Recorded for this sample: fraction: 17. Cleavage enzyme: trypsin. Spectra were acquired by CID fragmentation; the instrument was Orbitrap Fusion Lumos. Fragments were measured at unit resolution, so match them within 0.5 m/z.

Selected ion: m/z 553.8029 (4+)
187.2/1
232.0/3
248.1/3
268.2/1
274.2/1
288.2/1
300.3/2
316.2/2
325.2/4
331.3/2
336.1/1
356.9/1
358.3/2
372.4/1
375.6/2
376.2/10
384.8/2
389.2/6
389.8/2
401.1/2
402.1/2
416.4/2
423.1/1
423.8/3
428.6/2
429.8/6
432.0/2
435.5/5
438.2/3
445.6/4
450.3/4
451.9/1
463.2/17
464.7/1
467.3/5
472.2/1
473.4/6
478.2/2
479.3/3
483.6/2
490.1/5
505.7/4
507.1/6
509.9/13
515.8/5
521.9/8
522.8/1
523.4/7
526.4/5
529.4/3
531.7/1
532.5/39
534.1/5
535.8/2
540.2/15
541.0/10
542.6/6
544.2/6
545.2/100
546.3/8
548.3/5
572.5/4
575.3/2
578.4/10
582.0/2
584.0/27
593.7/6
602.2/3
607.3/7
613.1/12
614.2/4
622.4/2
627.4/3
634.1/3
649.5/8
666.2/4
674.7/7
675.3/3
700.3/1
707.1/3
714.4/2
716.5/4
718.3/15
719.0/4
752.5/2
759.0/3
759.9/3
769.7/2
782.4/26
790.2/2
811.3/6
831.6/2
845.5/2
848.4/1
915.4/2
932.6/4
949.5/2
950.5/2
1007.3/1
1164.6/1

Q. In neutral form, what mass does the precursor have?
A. 2211.182 Da, obtained as 4 × (m/z − 1.00728).

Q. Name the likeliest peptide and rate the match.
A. [+229.1629]-K[+229.1629]EIDTDSTSQGESK[+229.1629] (prob. 99%)

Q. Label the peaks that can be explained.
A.
376.2  y1
463.2  y2
649.5  y4
716.5  b2
718.3  b9(2+)
782.4  b10(2+)